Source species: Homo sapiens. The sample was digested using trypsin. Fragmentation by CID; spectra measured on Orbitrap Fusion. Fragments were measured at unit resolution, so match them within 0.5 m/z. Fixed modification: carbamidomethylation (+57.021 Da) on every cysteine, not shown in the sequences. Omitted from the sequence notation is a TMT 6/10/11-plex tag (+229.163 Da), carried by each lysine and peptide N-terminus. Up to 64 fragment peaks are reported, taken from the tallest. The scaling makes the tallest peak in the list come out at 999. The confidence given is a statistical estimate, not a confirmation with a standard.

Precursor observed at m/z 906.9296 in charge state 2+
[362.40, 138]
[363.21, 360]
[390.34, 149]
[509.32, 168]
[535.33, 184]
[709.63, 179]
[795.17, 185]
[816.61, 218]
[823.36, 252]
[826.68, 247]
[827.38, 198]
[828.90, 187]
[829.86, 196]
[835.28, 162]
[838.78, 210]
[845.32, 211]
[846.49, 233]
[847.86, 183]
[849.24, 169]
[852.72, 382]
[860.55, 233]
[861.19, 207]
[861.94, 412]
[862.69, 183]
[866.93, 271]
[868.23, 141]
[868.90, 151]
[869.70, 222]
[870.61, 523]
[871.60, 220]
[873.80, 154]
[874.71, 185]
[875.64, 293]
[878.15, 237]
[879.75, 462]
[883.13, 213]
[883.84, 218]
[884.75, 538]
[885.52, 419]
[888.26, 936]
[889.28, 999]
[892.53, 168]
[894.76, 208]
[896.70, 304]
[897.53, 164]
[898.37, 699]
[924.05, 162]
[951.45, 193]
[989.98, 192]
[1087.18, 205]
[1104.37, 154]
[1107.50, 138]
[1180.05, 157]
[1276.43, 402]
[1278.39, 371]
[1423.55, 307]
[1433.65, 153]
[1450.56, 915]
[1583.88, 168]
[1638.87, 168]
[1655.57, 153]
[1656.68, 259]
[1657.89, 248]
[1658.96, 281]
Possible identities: {"CFTANQNNVGDTSR": "99%"}
Chemical formula: C70[13C]4H118N23[15N]O27S
Precursor error: +1.3 ppm
Share of listed intensity explained: 23%
Cleavages seen: 7 of 13
Protein match: Probable helicase senataxin (SETX, Q7Z333)
Observed mass: 1811.845 Da
Marked peaks: 363.21 is y3 +TSR, 535.33 is y5 +GD, 1104.37 is y10, 1276.43 is y12 +TA, 1423.55 is y13 +F, 390.34 is b1 +C, 823.36 is b5, 951.45 is b6 +Q, 1278.39 is b9 +NNV, 1450.56 is b11 +GD, 845.32 is y8-NH3, 1433.65 is b11-NH3, 509.32 is a2, 795.17 is a5